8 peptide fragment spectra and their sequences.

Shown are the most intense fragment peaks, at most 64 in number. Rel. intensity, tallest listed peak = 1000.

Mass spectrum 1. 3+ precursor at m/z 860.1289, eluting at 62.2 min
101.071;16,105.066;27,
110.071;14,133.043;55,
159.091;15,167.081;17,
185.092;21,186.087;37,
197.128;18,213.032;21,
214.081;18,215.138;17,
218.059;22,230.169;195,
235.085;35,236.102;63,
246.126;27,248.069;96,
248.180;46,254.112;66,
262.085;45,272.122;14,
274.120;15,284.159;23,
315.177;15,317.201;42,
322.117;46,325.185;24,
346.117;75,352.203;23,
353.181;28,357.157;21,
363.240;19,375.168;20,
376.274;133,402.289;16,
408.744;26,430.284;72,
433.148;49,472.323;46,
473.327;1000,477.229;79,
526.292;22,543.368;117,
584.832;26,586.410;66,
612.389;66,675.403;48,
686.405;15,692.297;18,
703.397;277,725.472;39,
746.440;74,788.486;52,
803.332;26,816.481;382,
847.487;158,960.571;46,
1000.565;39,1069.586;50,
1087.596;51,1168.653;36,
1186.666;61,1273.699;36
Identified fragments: 101.071 [imm Q], 133.043 [imm C(cam)], 167.081 [int(PS-H2O)], 185.092 [int(PS)], 186.087 [int(GQ)], 197.128 [int(IT-H2O)], 215.138 [int(IT)], 218.059 [int(C[Carbamidomethyl]G)], 230.169 [cleaved tag], 246.126 [int(LC[Carbamidomethyl]-CO)], 248.069 [int(SC[Carbamidomethyl])], 254.112 [int(PSS-H2O)], 262.085 [int(TC[Carbamidomethyl])], 272.122 [int(PSS)], 274.120 [int(LC[Carbamidomethyl])], 317.201 [b1+], 346.117 [int(C[Carbamidomethyl]GQ)], 357.157 [int(ITC[Carbamidomethyl]-H2O)], 375.168 [int(ITC[Carbamidomethyl])], 376.274 [y1+], 402.289 [a2+], 430.284 [b2+], 433.148 [int(SC[Carbamidomethyl]GQ)], 473.327 [y2+], 543.368 [b3+], 586.410 [y3+], 675.403 [a4+], 703.397 [b4+], 746.440 [y4+], 788.486 [a5+], 816.481 [b5+], 847.487 [y5+], 960.571 [y6+], 1000.565 [b7+], 1069.586 [b8-H2O+], 1087.596 [b8+], 1168.653 [b9-H2O+], 1186.666 [b9+], 1273.699 [b10+]
Best hit: [TMT6plex]-SLLC[Carbamidomethyl]LPSSVSC[Carbamidomethyl]GQITC[Carbamidomethyl]IPK[TMT6plex]
How sure: high
Next best: none
Mods: a TMT 6/10/11-plex tag on the N-terminus, carbamidomethylation on C4, carbamidomethylation on C11, carbamidomethylation on C16 and a TMT 6/10/11-plex tag on K19 | Calculated mass: 2577.3734 Da | Residues whose order the peaks leave open: P6-S7, C11-Q13

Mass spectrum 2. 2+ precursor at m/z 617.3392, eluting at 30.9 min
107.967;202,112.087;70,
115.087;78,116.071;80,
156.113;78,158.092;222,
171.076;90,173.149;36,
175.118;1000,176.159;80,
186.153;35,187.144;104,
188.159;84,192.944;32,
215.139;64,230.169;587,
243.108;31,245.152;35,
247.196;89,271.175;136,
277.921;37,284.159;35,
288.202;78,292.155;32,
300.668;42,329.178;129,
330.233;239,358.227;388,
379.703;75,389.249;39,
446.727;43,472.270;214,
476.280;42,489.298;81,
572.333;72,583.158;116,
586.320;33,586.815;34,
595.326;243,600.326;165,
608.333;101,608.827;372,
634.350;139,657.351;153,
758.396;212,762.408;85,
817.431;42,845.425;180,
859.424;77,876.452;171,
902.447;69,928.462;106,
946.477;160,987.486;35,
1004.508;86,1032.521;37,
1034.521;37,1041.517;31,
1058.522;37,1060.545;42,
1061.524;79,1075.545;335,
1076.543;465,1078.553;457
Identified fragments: 112.087 [imm R-NH3], 158.092 [y1-NH3+], 175.118 [y1+], 187.144 [int(TL-CO)], 215.139 [int(TL)], 230.169 [cleaved tag], 243.108 [int(NQ)], 271.175 [y2-NH3+], 288.202 [y2+], 330.233 [a1+], 358.227 [b1+], 389.249 [y3+], 472.270 [b2+], 476.280 [y4+], 572.333 [a3+], 600.326 [b3+], 608.333 [parent-H2O++], 608.827 [parent-NH3++], 634.350 [y6+], 657.351 [b4+], 758.396 [b5+], 762.408 [y7+], 817.431 [a6+], 845.425 [b6+], 859.424 [y8-NH3+], 876.452 [y8+], 928.462 [b7-H2O+], 946.477 [b7+]
Best hit: [TMT6plex]-QNQGTSTLR
How sure: high
Next best: none
Mods: a TMT 6/10/11-plex tag on the N-terminus | Calculated mass: 1232.6676 Da | Residues whose order the peaks leave open: none

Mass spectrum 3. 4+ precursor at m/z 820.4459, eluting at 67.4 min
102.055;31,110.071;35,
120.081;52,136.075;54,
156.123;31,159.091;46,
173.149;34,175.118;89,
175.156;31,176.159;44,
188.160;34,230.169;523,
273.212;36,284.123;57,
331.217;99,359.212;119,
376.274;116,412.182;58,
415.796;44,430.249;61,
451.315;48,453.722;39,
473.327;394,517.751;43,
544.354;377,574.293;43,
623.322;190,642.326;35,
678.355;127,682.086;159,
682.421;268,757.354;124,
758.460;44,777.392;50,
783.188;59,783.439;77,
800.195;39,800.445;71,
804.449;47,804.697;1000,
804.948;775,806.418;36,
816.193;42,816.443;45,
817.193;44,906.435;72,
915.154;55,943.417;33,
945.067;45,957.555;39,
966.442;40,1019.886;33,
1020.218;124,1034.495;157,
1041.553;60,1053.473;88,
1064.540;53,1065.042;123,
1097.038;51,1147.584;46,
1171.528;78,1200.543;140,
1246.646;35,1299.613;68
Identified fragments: 102.055 [imm E], 159.091 [imm W], 230.169 [cleaved tag], 331.217 [a1+], 359.212 [b1+], 376.274 [y1+], 415.796 [y3++], 430.249 [b2+], 451.315 [y4++], 473.327 [y2+], 544.354 [y5++], 642.326 [b4-CH4SO+], 682.086 [y12+++], 682.421 [y12+++ 13C], 757.354 [b5-CH4SO+], 758.460 [y9++], 804.449 [parent-CH4SO++++], 816.193 [parent-NH3++++], 816.443 [parent-NH3++++ 13C], 943.417 [b7-CH4SO+], 1171.528 [b9-CH4SO+]
Best hit: [TMT6plex]-EAM[Oxidation]EDGEIDGNK[TMT6plex]VTLDWAK[TMT6plex]PK[TMT6plex]
How sure: fairly high
Next best: none
Mods: a TMT 6/10/11-plex tag on the N-terminus, oxidation on M3, a TMT 6/10/11-plex tag on K12, a TMT 6/10/11-plex tag on K19 and a TMT 6/10/11-plex tag on K21 | Calculated mass: 3277.7676 Da | Residues whose order the peaks leave open: M3-D9, G10-K12, V13-D16

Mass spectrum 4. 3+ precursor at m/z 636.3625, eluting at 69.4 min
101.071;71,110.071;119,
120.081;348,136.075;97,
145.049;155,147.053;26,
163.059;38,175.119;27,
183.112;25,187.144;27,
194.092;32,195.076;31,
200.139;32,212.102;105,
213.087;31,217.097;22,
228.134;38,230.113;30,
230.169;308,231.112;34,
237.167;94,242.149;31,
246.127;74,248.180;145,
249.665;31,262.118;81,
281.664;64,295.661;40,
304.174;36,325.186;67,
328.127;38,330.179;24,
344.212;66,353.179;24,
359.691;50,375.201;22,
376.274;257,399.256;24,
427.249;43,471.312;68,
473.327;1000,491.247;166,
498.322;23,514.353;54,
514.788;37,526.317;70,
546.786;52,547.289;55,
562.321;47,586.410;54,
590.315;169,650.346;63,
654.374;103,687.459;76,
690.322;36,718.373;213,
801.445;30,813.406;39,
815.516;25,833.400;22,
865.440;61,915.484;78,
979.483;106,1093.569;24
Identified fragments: 101.071 [imm Q], 120.081 [imm F], 200.139 [int(VQ-CO)], 212.102 [int(QT-H2O)], 228.134 [int(VQ)], 230.113 [int(QT)], 230.169 [cleaved tag], 237.167 [y2++], 242.149 [int(LQ)], 262.118 [int(FN)], 344.212 [b1+], 375.201 [int(VQF)], 376.274 [y1+], 399.256 [y5-H2O++], 427.249 [b2-CH4SO+], 473.327 [y2+], 491.247 [b2+], 526.317 [b3-CH4SO+], 562.321 [a3+], 586.410 [y3+], 590.315 [b3+], 654.374 [b4-CH4SO+], 687.459 [y4+], 718.373 [b4+], 801.445 [b5-CH4SO+], 815.516 [y5+], 865.440 [b5+], 915.484 [b6-CH4SO+], 979.483 [b6+]
Best hit: [TMT6plex]-NM[Oxidation]VQFNLQTLPK[TMT6plex]
How sure: high
Next best: none
Mods: a TMT 6/10/11-plex tag on the N-terminus, oxidation on M2 and a TMT 6/10/11-plex tag on K12 | Calculated mass: 1906.0752 Da | Residues whose order the peaks leave open: none

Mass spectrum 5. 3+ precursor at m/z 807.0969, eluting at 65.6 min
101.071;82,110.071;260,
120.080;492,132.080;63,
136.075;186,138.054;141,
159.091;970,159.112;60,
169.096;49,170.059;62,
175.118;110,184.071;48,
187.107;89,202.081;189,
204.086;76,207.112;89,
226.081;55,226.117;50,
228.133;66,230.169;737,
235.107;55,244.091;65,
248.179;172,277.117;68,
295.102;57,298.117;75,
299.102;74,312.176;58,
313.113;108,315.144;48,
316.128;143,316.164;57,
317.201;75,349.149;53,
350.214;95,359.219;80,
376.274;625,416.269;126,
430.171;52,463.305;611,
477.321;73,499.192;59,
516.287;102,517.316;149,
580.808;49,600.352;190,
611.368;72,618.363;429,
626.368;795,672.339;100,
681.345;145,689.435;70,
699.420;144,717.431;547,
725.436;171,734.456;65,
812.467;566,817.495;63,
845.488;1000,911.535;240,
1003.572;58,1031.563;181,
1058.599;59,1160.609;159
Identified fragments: 101.071 [imm Q], 120.080 [imm F], 136.075 [imm Y], 159.091 [imm W], 159.112 [int(VS-CO)], 169.096 [int(VS-H2O)], 184.071 [int(NS-H2O)], 187.107 [int(VS)], 202.081 [int(NS)], 207.112 [int(SF-CO)], 226.081 [int(EN-H2O)], 228.133 [int(VQ)], 230.169 [cleaved tag], 235.107 [int(SF)], 244.091 [int(EN)], 298.117 [int(WE-H2O)], 315.144 [int(QW)], 316.128 [int(WE)], 317.201 [b1+], 349.149 [int(NSF)], 376.274 [y1+], 416.269 [b2+], 430.171 [int(WEN)], 463.305 [y2+], 517.316 [b3+], 600.352 [b4-H2O+], 618.363 [b4+], 626.368 [y3+], 689.435 [a5+], 699.420 [b5-H2O+], 717.431 [b5+], 725.436 [y4+], 812.467 [y5+], 817.495 [a6+], 845.488 [b6+], 911.535 [y6+], 1003.572 [a7+], 1031.563 [b7+], 1058.599 [y7+], 1160.609 [b8+]
Best hit: [TMT6plex]-SVTTVQWENSFVSVYSK[TMT6plex]
How sure: high
Next best: none
Mods: a TMT 6/10/11-plex tag on the N-terminus and a TMT 6/10/11-plex tag on K17 | Calculated mass: 2418.2837 Da | Residues whose order the peaks leave open: N9-S10

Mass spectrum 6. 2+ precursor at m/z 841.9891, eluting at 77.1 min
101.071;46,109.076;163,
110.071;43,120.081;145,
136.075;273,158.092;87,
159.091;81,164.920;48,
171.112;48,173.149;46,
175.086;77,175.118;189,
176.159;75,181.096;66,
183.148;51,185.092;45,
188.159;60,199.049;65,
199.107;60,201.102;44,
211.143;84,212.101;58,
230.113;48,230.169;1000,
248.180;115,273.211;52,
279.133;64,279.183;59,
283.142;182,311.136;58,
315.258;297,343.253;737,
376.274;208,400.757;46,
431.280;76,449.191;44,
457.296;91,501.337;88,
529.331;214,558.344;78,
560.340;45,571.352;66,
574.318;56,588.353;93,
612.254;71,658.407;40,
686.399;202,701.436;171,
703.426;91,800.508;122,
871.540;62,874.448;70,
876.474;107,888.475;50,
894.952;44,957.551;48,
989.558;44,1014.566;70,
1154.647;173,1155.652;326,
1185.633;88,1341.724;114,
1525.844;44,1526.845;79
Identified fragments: 158.092 [y1-NH3+], 159.091 [imm W], 175.118 [y1+], 212.101 [int(TGA-H2O)], 230.113 [int(TGA)], 230.169 [cleaved tag], 315.258 [a1+], 343.253 [b1+], 501.337 [a2+], 529.331 [b2+], 571.352 [y5+], 1154.647 [y12+]
Best hit: [TMT6plex]-LWPTGASAVPLVSR
How sure: fairly high
Next best: none
Mods: a TMT 6/10/11-plex tag on the N-terminus | Calculated mass: 1681.9718 Da | Residues whose order the peaks leave open: P3-V9, P10-S13

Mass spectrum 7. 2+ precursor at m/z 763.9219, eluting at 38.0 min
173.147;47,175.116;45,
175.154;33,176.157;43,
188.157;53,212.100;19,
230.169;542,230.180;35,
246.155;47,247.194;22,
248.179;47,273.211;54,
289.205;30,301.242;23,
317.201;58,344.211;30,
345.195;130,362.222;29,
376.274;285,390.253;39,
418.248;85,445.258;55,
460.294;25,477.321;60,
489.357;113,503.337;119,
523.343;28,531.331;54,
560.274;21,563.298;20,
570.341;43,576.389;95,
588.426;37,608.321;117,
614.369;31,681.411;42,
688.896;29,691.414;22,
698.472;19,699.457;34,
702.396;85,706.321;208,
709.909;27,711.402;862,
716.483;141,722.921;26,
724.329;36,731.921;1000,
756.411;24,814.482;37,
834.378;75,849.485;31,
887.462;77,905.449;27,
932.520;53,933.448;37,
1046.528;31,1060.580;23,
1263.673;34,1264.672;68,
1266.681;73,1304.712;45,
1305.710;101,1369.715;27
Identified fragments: 230.169 [cleaved tag], 289.205 [a1+], 317.201 [b1+], 376.274 [y1+], 390.253 [a2+], 418.248 [b2+], 460.294 [y2-NH3+], 477.321 [y2+], 503.337 [a3+], 531.331 [b3+], 576.389 [y3+], 614.369 [b4-CH4SO+], 691.414 [y4+], 731.921 [parent-CH4SO++], 849.485 [y6+], 887.462 [b7-CH4SO+], 932.520 [y7-CH4SO+], 933.448 [b7-H2O+]
Best hit: [TMT6plex]-STIM[Oxidation]ASDVTK[TMT6plex]
How sure: high
Next best: none
Mods: a TMT 6/10/11-plex tag on the N-terminus, oxidation on M4 and a TMT 6/10/11-plex tag on K10 | Calculated mass: 1525.8427 Da | Residues whose order the peaks leave open: A5-S6

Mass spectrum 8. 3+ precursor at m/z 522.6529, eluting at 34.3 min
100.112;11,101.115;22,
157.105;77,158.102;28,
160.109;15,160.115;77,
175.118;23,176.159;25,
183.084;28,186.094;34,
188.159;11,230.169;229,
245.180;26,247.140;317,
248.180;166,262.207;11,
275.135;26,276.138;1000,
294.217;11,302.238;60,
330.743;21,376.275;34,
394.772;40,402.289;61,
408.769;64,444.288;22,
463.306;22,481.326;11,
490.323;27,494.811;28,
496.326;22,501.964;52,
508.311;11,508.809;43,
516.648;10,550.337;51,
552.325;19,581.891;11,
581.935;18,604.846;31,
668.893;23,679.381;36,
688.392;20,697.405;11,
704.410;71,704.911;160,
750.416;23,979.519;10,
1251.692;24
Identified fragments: 230.169 [cleaved tag], 294.217 [b1++], 376.275 [y1+], 408.769 [b3++], 444.288 [b4++], 463.306 [y2+], 508.809 [b5++], 516.648 [parent-H2O+++], 550.337 [y3+], 552.325 [b6++], 679.381 [y4+], 750.416 [y5+], 979.519 [y7+]
Best hit: [TMT6plex]-K[TMT6plex]TQAESSK[TMT6plex]
How sure: fairly high
Next best: none
Mods: a TMT 6/10/11-plex tag on the N-terminus, a TMT 6/10/11-plex tag on K1 and a TMT 6/10/11-plex tag on K8 | Calculated mass: 1564.9393 Da | Residues whose order the peaks leave open: T2-Q3

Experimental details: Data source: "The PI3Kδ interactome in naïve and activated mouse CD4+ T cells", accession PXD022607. Sample species: Mus musculus. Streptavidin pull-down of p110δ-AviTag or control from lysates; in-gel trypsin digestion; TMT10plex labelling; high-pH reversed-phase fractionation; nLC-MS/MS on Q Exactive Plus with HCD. Conditions of this sample: material: CD4+ T cell blasts; extract: streptavidin affinity purification; mixed: p110δ-AviTag vs control pull-down, unstimulated vs TCR-stimulated. Digestion protease: trypsin. The instrument in this experiment was Q Exactive Plus; ions were fragmented by HCD.